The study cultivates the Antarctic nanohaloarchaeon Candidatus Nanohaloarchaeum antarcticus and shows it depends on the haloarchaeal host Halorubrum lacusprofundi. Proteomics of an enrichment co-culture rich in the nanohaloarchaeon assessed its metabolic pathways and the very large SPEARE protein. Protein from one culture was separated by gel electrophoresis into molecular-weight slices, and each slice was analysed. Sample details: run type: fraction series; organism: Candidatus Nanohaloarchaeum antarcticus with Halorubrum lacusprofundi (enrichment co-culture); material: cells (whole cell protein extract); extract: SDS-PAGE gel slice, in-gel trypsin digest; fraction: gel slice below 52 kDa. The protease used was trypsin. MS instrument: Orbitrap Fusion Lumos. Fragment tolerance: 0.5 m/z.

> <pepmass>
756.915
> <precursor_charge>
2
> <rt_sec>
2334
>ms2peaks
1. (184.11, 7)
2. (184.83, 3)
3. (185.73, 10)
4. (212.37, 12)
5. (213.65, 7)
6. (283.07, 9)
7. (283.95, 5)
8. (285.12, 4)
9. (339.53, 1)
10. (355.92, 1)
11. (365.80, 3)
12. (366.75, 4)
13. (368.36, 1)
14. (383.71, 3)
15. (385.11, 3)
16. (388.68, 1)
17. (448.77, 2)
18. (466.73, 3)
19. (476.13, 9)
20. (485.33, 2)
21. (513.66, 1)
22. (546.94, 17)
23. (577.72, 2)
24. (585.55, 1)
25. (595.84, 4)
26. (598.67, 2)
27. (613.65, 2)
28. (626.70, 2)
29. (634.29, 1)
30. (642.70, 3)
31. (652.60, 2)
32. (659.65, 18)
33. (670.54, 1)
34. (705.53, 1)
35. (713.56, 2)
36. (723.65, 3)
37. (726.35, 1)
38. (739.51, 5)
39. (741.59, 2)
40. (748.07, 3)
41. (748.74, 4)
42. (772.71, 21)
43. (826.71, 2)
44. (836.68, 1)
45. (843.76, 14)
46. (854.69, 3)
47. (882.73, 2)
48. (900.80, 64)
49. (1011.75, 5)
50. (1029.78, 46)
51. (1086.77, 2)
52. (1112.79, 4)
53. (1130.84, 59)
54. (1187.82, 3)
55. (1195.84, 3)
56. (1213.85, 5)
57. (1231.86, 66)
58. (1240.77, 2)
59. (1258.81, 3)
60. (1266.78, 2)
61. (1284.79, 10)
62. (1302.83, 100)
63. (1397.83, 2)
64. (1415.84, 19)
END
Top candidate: PLATTEGALLASVNR
Chance of being right: 90%
Competing matches: none in contention
Chemical formula: C65H113N19O22; Calculated mass: 1511.8308 Da; Share of listed intensity explained: 74%; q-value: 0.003; Precursor neutral mass: 1511.815 Da; Order not fixed by the main ion series: L10-R15
Ions assigned: {"659.65": "y6", "772.71": "y7", "843.76": "y8", "900.80": "y9", "1029.78": "y10", "1130.84": "y11", "1231.86": "y12", "1302.83": "y13", "1415.84": "y14", "613.65": "b6", "670.54": "b7", "741.59": "b8", "854.69": "b9", "1011.75": "y10-H2O", "1112.79": "y11-H2O", "1213.85": "y12-H2O", "1284.79": "y13-H2O", "723.65": "b8-H2O", "713.56": "a8", "748.07": "precursor-H2O++"}